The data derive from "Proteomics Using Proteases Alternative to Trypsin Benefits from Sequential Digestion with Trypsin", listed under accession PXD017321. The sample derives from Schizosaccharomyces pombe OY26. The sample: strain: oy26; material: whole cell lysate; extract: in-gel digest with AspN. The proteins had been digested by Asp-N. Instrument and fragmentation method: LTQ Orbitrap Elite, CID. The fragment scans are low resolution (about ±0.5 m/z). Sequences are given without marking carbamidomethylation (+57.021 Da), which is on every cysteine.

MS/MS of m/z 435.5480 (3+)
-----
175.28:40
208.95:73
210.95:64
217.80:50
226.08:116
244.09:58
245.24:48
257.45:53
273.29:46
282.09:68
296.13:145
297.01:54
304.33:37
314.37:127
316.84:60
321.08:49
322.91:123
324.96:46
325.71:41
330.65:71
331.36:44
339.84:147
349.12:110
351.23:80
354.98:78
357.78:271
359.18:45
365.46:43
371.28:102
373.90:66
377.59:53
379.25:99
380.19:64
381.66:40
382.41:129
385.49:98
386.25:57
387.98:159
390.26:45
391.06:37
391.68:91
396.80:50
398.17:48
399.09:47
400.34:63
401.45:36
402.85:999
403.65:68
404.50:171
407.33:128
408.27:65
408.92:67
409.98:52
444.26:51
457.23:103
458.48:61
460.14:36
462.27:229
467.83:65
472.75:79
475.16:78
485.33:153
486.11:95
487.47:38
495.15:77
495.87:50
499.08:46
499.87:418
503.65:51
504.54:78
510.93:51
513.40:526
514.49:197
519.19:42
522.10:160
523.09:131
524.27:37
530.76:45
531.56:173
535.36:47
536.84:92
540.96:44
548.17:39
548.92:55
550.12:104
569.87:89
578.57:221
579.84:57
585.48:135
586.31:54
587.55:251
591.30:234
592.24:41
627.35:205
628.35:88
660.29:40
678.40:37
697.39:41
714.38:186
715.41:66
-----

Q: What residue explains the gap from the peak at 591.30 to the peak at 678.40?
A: Peak-to-peak difference 87.10; matches serine (S), residue mass 87.03.

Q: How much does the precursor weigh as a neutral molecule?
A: By the relation M = (m/z − 1.00728) × 3, M is 1303.622 Da.

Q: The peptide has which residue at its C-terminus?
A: The residue is leucine or isoleucine (L/I).

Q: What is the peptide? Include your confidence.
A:
- DKAFESNMHII 99%

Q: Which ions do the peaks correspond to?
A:
b2	244.09
b5++	296.13
y5++	314.37
b6++	339.84
y6++	357.78
y3	382.41
b4 or b8++	462.27
y4	513.40
y4 iso1	514.49
y9++	531.56
b10++	587.55
b5	591.30
b5 iso1	592.24
y5	627.35
y5 iso1	628.35
b6	678.40
y6	714.38
y6 iso1	715.41

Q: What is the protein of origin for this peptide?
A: Probable proline dehydrogenase, mitochondrial (SPCC70.03c, O74524), residues 174 to 184.

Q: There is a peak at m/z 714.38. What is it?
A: That's y6 at m/z 714.38, in other words the last 6 residues (SNMHII), charge 1+.

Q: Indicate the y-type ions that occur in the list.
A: y3, y4, y5, y6 and y9.